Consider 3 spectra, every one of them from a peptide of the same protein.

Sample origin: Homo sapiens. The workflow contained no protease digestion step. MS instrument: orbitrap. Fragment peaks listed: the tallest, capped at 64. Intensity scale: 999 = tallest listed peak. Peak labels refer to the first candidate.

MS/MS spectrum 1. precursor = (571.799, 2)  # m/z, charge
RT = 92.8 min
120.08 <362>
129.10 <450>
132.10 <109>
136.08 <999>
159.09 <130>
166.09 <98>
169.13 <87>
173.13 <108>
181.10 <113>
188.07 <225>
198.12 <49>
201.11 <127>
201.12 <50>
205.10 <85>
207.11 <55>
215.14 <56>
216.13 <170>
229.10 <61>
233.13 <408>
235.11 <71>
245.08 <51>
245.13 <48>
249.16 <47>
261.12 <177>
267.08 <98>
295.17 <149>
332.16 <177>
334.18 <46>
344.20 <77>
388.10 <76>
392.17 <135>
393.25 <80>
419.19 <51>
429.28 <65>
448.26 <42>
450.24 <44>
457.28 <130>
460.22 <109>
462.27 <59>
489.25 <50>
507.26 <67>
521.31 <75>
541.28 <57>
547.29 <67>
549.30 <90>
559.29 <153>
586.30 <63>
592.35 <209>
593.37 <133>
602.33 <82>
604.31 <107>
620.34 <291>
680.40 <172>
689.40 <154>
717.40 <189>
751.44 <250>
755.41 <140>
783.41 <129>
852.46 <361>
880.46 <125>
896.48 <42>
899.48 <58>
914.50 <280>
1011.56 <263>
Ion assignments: 132.10 is y1 | 295.17 is y2 | 593.37 is y5 | 680.40 is y6 | 751.44 is y7 | 914.50 is y8 | 1011.56 is y9 | 229.10 is b2 | 392.17 is b3 | 201.11 is a2 | 332.16 is internal-PYA | 334.18 is internal-GLY | 344.20 is internal-ASKG | 419.19 is internal-PYAS | 450.24 is internal-YASK | 462.27 is internal-KGLY | 547.29 is internal-PYASK | 604.31 is internal-PYASKG | 136.08 is Imm-Y
Hits: {"MPYASKGLYL": "99%"}

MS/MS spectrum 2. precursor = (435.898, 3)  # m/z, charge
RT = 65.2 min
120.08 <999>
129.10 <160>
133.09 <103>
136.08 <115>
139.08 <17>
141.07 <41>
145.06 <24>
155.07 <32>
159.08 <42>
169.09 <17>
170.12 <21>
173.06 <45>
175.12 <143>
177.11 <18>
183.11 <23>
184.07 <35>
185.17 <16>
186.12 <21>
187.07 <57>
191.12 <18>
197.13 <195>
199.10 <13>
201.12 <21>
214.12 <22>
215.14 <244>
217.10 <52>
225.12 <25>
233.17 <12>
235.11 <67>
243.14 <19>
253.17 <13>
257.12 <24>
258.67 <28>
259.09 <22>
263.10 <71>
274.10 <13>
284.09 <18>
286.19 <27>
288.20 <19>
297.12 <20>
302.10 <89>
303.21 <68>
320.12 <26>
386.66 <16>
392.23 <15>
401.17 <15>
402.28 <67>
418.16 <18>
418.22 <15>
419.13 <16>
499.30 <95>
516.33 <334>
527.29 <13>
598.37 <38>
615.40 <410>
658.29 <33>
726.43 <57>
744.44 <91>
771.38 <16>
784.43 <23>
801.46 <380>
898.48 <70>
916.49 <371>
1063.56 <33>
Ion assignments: 175.12 is y1 | 303.21 is y2 | 402.28 is y3 | 516.33 is y4 | 258.67 is y4++ | 615.40 is y5 | 744.44 is y6 | 801.46 is y7 | 916.49 is y8 | 1063.56 is y9 | 243.14 is b2 | 286.19 is y2-NH3 | 499.30 is y4-NH3 | 598.37 is y5-NH3 | 726.43 is y6-H2O | 784.43 is y7-NH3 | 392.23 is y7-H2O++ | 898.48 is y8-H2O | 225.12 is b2-H2O | 215.14 is a2 | 145.06 is internal-DG-CO | 159.08 is internal-GE-CO | 173.06 is internal-DG | 186.12 is internal-VN-CO | 187.07 is internal-GE | 214.12 is internal-VN | 235.11 is internal-FD-CO | 263.10 is internal-FD | 284.09 is internal-DGE-H2O | 302.10 is internal-DGE | 320.12 is internal-FDG | 401.17 is internal-DGEV | 120.08 is Imm-F
Hits: {"ELFDGEVNVKR": "99%"}

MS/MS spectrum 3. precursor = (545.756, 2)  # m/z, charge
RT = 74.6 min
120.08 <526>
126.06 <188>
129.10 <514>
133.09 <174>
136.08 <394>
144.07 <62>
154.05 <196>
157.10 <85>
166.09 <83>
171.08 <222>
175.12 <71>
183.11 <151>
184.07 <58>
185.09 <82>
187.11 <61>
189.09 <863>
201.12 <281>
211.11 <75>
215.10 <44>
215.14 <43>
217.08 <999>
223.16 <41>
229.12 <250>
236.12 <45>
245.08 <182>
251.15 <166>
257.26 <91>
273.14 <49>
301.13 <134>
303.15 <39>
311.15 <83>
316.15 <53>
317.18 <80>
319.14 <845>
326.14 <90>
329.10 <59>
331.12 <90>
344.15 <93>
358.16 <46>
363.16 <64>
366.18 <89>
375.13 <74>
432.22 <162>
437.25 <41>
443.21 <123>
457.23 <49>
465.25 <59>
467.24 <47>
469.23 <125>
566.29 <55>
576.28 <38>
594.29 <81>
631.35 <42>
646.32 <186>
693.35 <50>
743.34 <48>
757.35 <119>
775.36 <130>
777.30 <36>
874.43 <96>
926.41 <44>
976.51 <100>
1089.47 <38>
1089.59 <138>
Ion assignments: 319.14 is y2 | 432.22 is y3 | 646.32 is y5 | 775.36 is y6 | 874.43 is y7 | 217.08 is b2 | 316.15 is b3 | 301.13 is y2-H2O | 757.35 is y6-H2O | 189.09 is a2 | 326.14 is internal-EVD-H2O | 344.15 is internal-EVD | 358.16 is internal-EVE | 366.18 is internal-DIH | 443.21 is internal-VEVD | 457.23 is internal-EVEV | 465.25 is internal-VDIH | 136.08 is Imm-Y
Hits: {"SEVEVDIHY": "99%"}

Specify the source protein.
von Willebrand factor (VWF, P04275).